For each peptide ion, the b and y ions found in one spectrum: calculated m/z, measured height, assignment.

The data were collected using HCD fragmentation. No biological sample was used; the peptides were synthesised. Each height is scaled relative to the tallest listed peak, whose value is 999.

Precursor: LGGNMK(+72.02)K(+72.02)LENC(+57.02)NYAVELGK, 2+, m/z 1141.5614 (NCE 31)
147.113 224 y1
171.113 41 b2
204.134 432 y2
228.134 132 b3
317.218 440 y3
342.177 111 b4
446.261 999 y4
473.218 154 b5
545.329 176 y5
616.366 232 y6
673.334 281 b6
779.430 30 y7
873.450 329 b7
893.473 14 y8
918.935 20 b15²⁺
970.976 12 y15²⁺
986.534 41 b8
1056.509 9 y17²⁺
1085.019 21 y18²⁺
1296.589 60 y11

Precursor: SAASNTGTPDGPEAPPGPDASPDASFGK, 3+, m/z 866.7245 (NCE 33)
147.113 69 y1
351.203 94 y3
623.291 148 y13²⁺
671.817 999 y14²⁺
808.384 104 y8
879.421 144 y9
1091.500 111 y11
1148.522 125 y12
1245.575 301 y13
1342.627 162 y14

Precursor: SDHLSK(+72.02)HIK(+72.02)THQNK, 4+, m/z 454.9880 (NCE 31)
131.081 70 y2²⁺
147.113 381 y1
195.111 11 y3²⁺
203.066 230 b2
261.156 168 y2
263.640 64 y4²⁺
270.624 72 b5²⁺
314.164 55 y5²⁺
340.125 287 b3
359.865 77 y8³⁺
370.682 40 b6²⁺
389.214 210 y3
414.222 168 y6²⁺
426.570 50 y9³⁺
431.226 180 b10³⁺
439.212 357 b7²⁺
453.209 84 b4
455.581 999 y10³⁺
470.764 465 y7²⁺
493.276 225 y11³⁺
519.599 223 b12³⁺
526.273 95 y4
538.962 376 y12³⁺
539.294 706 y8²⁺
540.241 93 b5
557.613 132 b13³⁺
577.304 41 y13³⁺
595.812 38 b9²⁺
627.321 123 y5
639.352 29 y9²⁺
646.336 31 b10²⁺
682.868 192 y10²⁺
714.865 95 b11²⁺
739.410 47 y11²⁺
740.357 18 b6
827.437 70 y6
877.416 27 b7
940.521 64 y7
1077.580 12 y8
1190.616 10 b9

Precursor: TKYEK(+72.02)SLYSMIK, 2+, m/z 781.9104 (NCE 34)
147.113 788 y1
230.150 999 b2
260.197 442 y2
393.213 526 b3
478.269 435 y4
641.333 252 y5
841.449 673 y7
1041.565 460 y8
1170.608 532 y9
1333.671 987 y10

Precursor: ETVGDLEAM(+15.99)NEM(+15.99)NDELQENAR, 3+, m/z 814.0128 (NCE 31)
175.119 591 y1
231.098 209 b2
246.156 238 y2
309.154 63 y5²⁺
360.199 527 y3
365.696 61 y6²⁺
387.187 51 b4
489.242 999 y4
502.214 248 b5
615.298 171 b6
617.300 944 y5
730.384 610 y6
744.341 136 b7
859.427 478 y7
913.370 31 y15²⁺
962.414 107 b9
969.912 20 y16²⁺
974.454 271 y8
1027.426 13 y17²⁺
1088.497 485 y9
1205.499 5 b11
1235.532 169 y10
1364.575 41 y11
1478.618 56 y12

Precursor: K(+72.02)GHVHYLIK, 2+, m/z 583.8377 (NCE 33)
147.113 999 y1
258.145 89 b2
260.197 639 y2
316.169 218 b5²⁺
373.281 205 y3
395.204 318 b3
397.701 925 b6²⁺
454.243 602 b7²⁺
455.269 354 y7²⁺
483.780 159 y8²⁺
494.272 204 b4
536.344 194 y4
631.331 645 b5
673.403 452 y5
772.472 316 y6
794.394 813 b6
907.478 987 b7
909.531 158 y7
966.552 136 y8
1020.562 483 b8

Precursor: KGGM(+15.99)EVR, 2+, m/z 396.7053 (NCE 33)
175.119 999 y1
186.124 57 b2
243.145 48 b3
274.187 577 y2

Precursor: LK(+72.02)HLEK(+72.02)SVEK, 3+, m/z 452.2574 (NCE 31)
147.113 701 y1
226.137 108 b3²⁺
276.155 324 y2
282.679 12 b4²⁺
314.207 93 b2
331.690 84 y5²⁺
347.200 151 b5²⁺
375.224 164 y3
396.211 40 y6²⁺
447.258 145 b6²⁺
451.266 790 b3
462.256 543 y4
490.774 49 b7²⁺
521.282 376 y8²⁺
540.308 80 b8²⁺
564.350 150 b4
604.830 14 b9²⁺
621.340 999 y9²⁺
662.372 501 y5
693.393 262 b5
791.415 295 y6
893.509 50 b6
904.499 163 y7
980.541 48 b7
1079.609 10 b8

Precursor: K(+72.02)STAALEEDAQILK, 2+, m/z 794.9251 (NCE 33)
147.113 390 y1
260.197 256 y2
288.155 600 b2
373.281 223 y3
389.203 864 b3
460.240 131 b4
501.340 156 y4
531.277 121 b5
572.377 433 y5
644.361 83 b6
687.404 291 y6
816.446 463 y7
945.489 834 y8
1058.573 999 y9
1129.610 869 y10
1200.647 574 y11
1301.695 642 y12
1388.727 340 y13

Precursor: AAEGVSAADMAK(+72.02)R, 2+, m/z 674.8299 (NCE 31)
143.081 215 b2
175.119 584 y1
272.124 159 b3
329.146 189 b4
375.235 67 y2
428.214 84 b5
446.272 36 y3
510.761 30 y9²⁺
577.313 116 y4
586.283 11 b7
587.774 49 b12²⁺
639.311 130 y12²⁺
657.320 517 b8
692.340 171 y5
763.377 258 y6
772.347 27 b9
834.414 299 y7
921.446 999 y8
1020.514 47 y9
1077.536 122 y10
1206.578 12 y11

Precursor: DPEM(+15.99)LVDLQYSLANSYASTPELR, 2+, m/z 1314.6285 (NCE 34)
175.119 999 y1
213.087 280 b2
288.203 303 y2
489.165 522 b4
514.298 633 y4
602.249 480 b5
701.317 432 b6
702.378 348 y6
1137.553 366 y10
1208.589 500 y21²⁺
1208.591 500 y11
1408.707 610 y13
1571.770 392 y14

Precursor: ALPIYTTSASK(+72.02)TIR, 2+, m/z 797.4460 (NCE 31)
175.119 146 y1
185.128 138 b2
282.181 278 b3
288.203 53 y2
389.251 56 y3
395.265 65 b4
468.261 5 y8²⁺
518.785 17 y9²⁺
558.329 7 b5
589.367 61 y4
600.317 43 y10²⁺
659.376 41 b6
676.399 197 y5
705.385 287 y12²⁺
747.436 229 y6
761.927 5 y13²⁺
834.468 396 y7
847.456 1 b8
918.493 24 b9
935.516 480 y8
1036.563 732 y9
1199.627 999 y10
1306.689 2 b12
1312.711 140 y11
1409.763 87 y12

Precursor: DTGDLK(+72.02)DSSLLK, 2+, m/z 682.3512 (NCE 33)
147.113 545 y1
217.082 442 b2
260.197 285 y2
274.103 197 b3
373.281 87 y3
389.130 424 b4
460.313 117 y4
488.290 182 y8²⁺
547.345 385 y5
662.372 909 y6
862.488 999 y7
975.572 345 y8
1147.620 565 y10

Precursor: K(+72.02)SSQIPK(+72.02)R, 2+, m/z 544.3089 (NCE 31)
175.119 450 y1
288.155 205 b2
293.190 4 y4²⁺
357.219 8 y5²⁺
375.187 65 b3
375.235 91 y2
444.251 10 y7²⁺
472.288 999 y3
503.246 185 b4
585.372 129 y4
616.330 68 b5
713.430 132 y5
800.462 518 y6
887.495 353 y7